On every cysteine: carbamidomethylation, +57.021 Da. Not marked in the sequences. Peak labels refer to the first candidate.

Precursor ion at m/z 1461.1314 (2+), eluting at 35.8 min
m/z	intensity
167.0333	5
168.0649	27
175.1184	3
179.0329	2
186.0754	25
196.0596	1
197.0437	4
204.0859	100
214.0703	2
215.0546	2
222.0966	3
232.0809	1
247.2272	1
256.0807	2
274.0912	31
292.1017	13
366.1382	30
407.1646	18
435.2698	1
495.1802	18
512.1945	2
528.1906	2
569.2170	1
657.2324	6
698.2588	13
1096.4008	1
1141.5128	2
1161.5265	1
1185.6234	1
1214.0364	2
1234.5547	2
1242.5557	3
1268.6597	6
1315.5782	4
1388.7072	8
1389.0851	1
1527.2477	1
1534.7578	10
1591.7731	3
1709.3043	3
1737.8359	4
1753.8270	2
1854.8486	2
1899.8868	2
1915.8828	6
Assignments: 175.1184 y1 | 435.2698 y3 | 168.0649 oxonium HexNAc-2H2O | 186.0754 oxonium HexNAc-H2O | 204.0859 oxonium HexNAc | 274.0912 oxonium NeuAc-H2O | 292.1017 oxonium NeuAc | 366.1382 oxonium HexHexNAc | 512.1945 oxonium HexHexNAcFuc | 528.1906 oxonium Hex2HexNAc | 657.2324 oxonium HexHexNAcNeuAc | 1185.6234 Y0 | 1388.7072 Y1 | 1534.7578 Y1+Fuc | 1591.7731 Y2 | 1737.8359 Y2+Fuc | 1753.8270 Y3 | 1915.8828 Y4
Possible identities:
* SYN[Glycan:HexNAc4Hex3Fuc1NeuAc1]VTSVLFR | fairly high
Elemental formula: C121H193N19O63
Calculated mass: 2920.2483 Da
Matched intensity: 73%
Bond coverage: 2 of 9
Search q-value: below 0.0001
Precursor neutral mass: 2920.248 Da
Residues whose order the peaks leave open: S1-V7, L8-F9

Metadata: Digestion of the proteins employed trypsin. Fragmentation used: HCD.